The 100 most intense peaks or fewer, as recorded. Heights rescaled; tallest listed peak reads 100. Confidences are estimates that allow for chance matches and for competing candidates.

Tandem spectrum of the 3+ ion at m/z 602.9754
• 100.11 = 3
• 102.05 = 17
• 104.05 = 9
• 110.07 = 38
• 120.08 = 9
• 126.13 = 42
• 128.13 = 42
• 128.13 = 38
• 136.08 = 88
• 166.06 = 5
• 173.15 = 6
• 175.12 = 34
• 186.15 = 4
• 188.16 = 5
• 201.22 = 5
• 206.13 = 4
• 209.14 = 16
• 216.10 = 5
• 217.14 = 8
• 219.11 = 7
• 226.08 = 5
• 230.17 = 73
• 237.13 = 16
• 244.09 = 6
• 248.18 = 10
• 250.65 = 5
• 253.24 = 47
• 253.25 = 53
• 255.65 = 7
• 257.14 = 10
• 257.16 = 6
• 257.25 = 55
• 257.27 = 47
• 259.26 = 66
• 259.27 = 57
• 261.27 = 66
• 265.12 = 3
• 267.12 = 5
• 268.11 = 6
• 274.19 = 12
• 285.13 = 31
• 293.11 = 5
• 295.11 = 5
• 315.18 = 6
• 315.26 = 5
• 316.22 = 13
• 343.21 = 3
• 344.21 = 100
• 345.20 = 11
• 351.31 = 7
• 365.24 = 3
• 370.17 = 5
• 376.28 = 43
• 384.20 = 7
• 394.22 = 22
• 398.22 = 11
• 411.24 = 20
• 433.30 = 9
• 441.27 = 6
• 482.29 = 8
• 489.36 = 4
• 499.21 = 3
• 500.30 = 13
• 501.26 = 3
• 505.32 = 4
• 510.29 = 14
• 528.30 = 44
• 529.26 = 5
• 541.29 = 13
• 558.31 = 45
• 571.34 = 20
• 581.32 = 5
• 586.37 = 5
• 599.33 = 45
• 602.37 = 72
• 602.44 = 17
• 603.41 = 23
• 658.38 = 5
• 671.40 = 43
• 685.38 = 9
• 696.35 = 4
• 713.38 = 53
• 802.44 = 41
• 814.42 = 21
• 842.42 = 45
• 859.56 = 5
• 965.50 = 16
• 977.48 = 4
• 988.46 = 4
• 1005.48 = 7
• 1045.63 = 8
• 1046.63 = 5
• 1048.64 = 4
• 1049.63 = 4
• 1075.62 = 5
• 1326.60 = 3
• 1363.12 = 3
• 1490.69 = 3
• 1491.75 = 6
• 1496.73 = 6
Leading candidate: [TMT6plex]-NPSANEYMIFHVR
How sure: 99%
Other possibilities: none in contention
Modifications: a TMT 6/10/11-plex tag on the N-terminus
Formula: C78[13C]4H124N21[15N]O22S
Calculated monoisotopic mass: 1805.9086 Da
Intensity explained: 61%
Bonds covered: 12 of 12
Order not shown by the fragments: none
What each peak is: y1 175.12 | y2 274.19 | y3 411.24 | y3²⁺ 206.13 | y4 558.31 | y5 671.40 | y6 802.44 | y7 965.50 | b1 344.21 | b2 441.27 | b3 528.30 | b4 599.33 | b5 713.38 | b6 842.42 | b7 1005.48 | y2-NH3 257.16 | y3-NH3 394.22 | y4-NH3 541.29 | b3-H2O 510.29 | b4-H2O 581.32 | b5-NH3 696.35 | b7-NH3 988.46 | a1 316.22 | a3 500.30 | a4 571.34 | a5 685.38 | a6 814.42 | int(HV-CO) 209.14 | int(NE-CO) 216.10 | int(NE-H2O) 226.08 | int(HV) 237.13 | int(NE) 244.09 | int(FH-CO) 257.14 | int(EY-CO) 265.12 | int(YM-CO) 267.12 | int(FH) 285.13 | int(EY) 293.11 | int(YM) 295.11 | int(PSAN) 370.17 | int(FHV) 384.20 | int(IFH) 398.22 | int(PSANE) 499.21 | int(MIFH) 529.26 | immonium E 102.05 | immonium M 104.05 | immonium H 110.07 | immonium F 120.08 | immonium Y 136.08 | whole tag 230.17 | tag reporter 126.13 | tag reporter 128.13 | tag reporter 128.13

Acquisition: This sample is of Mytilus galloprovincialis origin. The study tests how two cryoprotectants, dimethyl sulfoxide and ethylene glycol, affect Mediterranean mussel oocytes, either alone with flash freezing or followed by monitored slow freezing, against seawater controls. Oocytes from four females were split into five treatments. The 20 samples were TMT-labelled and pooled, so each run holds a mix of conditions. Recorded for this sample: material: oocytes; multiplexed conditions: seawater control, DMSO 1.5 M, ethylene glycol 1.5 M, each cryoprotectant with flash freezing or monitored slow freezing; fraction: 5. The peptides come from proteins digested with trypsin. What were the spectra measured on? LTQ Orbitrap Elite.